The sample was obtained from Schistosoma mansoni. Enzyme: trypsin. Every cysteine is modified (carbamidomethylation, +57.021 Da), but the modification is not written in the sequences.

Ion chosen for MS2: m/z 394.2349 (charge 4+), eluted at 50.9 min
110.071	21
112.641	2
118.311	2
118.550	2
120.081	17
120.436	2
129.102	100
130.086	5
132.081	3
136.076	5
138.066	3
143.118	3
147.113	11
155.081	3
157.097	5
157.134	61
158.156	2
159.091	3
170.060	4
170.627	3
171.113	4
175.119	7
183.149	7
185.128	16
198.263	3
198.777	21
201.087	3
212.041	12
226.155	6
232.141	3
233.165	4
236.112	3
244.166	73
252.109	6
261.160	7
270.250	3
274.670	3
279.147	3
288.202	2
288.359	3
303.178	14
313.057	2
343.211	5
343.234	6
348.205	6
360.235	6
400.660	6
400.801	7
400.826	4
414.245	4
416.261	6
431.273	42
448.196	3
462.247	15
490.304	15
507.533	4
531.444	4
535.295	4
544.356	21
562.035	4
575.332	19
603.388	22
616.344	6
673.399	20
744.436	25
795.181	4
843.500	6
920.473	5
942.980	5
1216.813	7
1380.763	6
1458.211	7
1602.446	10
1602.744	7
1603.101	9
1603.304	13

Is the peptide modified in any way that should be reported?
No, nothing to report.

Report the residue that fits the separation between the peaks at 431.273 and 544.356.
The difference is 113.083, which corresponds to leucine or isoleucine (L/I), residue mass 113.084.

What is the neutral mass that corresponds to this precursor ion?
Result 1572.910 Da; calc: (m/z − 1.00728) × 4.

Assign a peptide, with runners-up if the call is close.
- GVPIHNIVAELAGRK (confidence 99%)

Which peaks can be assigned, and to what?
110.07 -> H immonium, 129.10 -> a2, 130.09 -> y1-NH3, 147.11 -> y1, 157.10 -> b2, 226.16 -> a3, 343.21 -> y3-NH3, 348.21 -> internal PIH, 360.24 -> y3, 414.25 -> y4-NH3, 431.27 -> y4, 462.25 -> internal PIHN, 544.36 -> y5, 575.33 -> internal PIHNI, 673.40 -> y6, 744.44 -> y7, 843.50 -> y8